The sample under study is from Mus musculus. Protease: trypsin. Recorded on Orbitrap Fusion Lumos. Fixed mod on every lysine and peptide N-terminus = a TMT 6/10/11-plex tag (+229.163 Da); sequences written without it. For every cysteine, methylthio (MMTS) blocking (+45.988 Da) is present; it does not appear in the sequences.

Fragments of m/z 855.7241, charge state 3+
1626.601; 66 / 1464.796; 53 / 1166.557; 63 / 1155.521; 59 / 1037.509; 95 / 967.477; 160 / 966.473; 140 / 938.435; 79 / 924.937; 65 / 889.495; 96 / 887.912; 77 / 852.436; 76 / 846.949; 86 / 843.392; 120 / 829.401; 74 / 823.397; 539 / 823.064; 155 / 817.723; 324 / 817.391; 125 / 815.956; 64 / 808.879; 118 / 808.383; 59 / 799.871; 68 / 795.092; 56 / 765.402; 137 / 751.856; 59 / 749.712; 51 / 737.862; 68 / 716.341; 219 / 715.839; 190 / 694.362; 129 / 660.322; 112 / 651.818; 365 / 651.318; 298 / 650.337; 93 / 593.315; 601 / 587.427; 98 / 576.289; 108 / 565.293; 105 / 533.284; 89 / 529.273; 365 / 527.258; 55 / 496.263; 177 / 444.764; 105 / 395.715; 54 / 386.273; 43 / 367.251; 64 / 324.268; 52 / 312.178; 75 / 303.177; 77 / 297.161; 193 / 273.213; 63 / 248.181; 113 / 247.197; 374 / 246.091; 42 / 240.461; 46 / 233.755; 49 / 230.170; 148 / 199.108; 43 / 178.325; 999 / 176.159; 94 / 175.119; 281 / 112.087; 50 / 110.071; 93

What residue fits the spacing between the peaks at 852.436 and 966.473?
The separation is 114.037, consistent with asparagine (N) at residue mass 114.043.

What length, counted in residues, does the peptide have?
It contains 23 residues.

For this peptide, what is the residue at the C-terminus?
R (arginine).

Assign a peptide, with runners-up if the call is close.
RESSTVGGGS[+79.9663]GDEANSATPPSHR
Posterior probability: 90%

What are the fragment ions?
593.315 y5, 651.818 b12-H3PO4++ 13C, 651.318 b12-H3PO4++, 175.119 y1, 716.341 b13-H3PO4++ 13C, 297.161 y5++, 715.839 b13-H3PO4++, 496.263 y4, 967.477 y9 13C, 823.064 prec-H3PO4+++, 230.170 intact tag, 966.473 y9, 765.402 y7, 694.362 y6, 576.289 y5-NH3, 565.293 b10-H3PO4++, 889.495 b6, 1037.509 y10, 110.071 imm H, 852.436 y8, 312.178 y2, 1166.557 y11, 808.383 b15-H3PO4++, 395.715 b5++, 112.087 imm R-NH3, 386.273 b1